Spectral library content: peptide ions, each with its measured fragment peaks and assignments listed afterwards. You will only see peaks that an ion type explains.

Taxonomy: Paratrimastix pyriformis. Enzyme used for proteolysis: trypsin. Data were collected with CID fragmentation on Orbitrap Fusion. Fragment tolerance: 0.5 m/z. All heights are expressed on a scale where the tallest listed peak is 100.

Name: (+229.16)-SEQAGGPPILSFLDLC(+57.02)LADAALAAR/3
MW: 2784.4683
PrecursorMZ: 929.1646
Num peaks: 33
317.25 36 y3 or b1
430.31 40 y4
431.27 8 y4 iso1
501.33 28 y5
534.00 8 b9 2+
572.31 17 y6
574.24 21 b3
590.48 21 b10 2+
645.26 15 b4
687.31 73 y7
688.41 18 y7 iso1
698.33 13 b12-H2O 2+
702.40 11 b5
758.35 33 y8
759.39 35 b6
763.98 8 b13 2+
821.86 29 b14 2+
871.56 14 y9
878.31 47 b15 2+
917.33 11 y17 2+
958.11 17 b16 2+
1014.89 16 b17 2+
1031.63 23 y10
1050.27 64 b18 2+
1066.62 16 b9
1143.41 39 b20 2+
1169.72 9 b21-H2O 2+
1179.07 100 b21 2+
1179.72 78 b10
1180.69 20 b10 iso1
1259.81 23 y12
1260.90 10 y12 iso1
1306.60 27 b24 2+
Certainty: 99%

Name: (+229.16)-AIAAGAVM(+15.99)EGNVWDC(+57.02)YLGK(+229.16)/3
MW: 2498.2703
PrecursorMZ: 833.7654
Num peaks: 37
359.24 10 y1-NH3
376.22 12 y1
414.40 8 b2
433.32 66 y2
434.34 13 y2 iso1
485.48 9 b3
546.32 29 y3
547.30 10 y3 iso1
556.34 5 b4
585.81 13 y7 2+
613.40 6 b5
665.27 100 b12 2+
684.44 14 b6
709.42 13 y4
710.42 5 y4 iso1
758.62 40 b13 2+
783.51 19 b7
784.66 9 b7 iso1
785.82 12 y11 2+
807.22 22 b14-H2O 2+
816.18 12 b14 2+
859.07 10 y12 2+
869.42 13 y5
870.41 7 y5 iso1
930.55 7 b8
977.89 22 b16 2+
984.60 32 y6
985.62 18 y6 iso1
1034.39 45 b17 2+
1059.71 7 b9
1062.87 39 b18 2+
1170.70 46 y7
1171.67 39 y7 iso1
1230.79 8 b11
1231.77 7 b11 iso1
1329.87 21 b12
1330.88 21 b12 iso1
Certainty: 99%

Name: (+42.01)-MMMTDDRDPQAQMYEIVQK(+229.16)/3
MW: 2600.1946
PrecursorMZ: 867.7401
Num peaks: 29
376.29 28 y1
377.30 7 y1 iso1
486.26 4 y2-H2O
487.32 16 y2-NH3
488.37 5 y2-NH3 iso1
504.40 67 y2
505.43 15 y2 iso1
586.32 6 y3-NH3
603.34 55 y3
604.47 15 y3 iso1
716.51 21 y4
717.65 7 y4 iso1
731.59 9 b12 2+
782.45 5 y11 2+
797.15 20 b13 2+
827.47 7 y5-H2O
845.50 13 y5
923.32 6 b7
943.66 80 b15 2+
1000.32 100 b16 2+
1008.65 6 y6
1038.40 14 b8
1263.65 10 b10
1264.68 5 b10 iso1
1334.62 12 b11
1462.72 17 b12
1463.82 10 b12 iso1
1593.69 9 b13
1594.76 8 b13 iso1
Certainty: 99%

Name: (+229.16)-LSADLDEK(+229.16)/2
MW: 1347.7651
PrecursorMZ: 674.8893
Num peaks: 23
315.36 10 a1
343.31 17 b1
376.32 20 y1
430.33 10 b2
473.28 3 a3
487.39 10 y2-H2O
501.38 7 b3
505.34 100 y2
506.37 5 y2 iso1
616.31 76 b4
617.50 5 b4 iso1
620.27 11 y3
621.28 1 y3 iso1
665.86 26 prec-H2O 2+
729.46 8 b5
733.43 58 y4
734.62 3 y4 iso1
844.56 99 b6
848.64 14 y5
919.59 12 y6
973.65 16 b7
988.61 2 y7-H2O
1006.63 42 y7
Certainty: 99%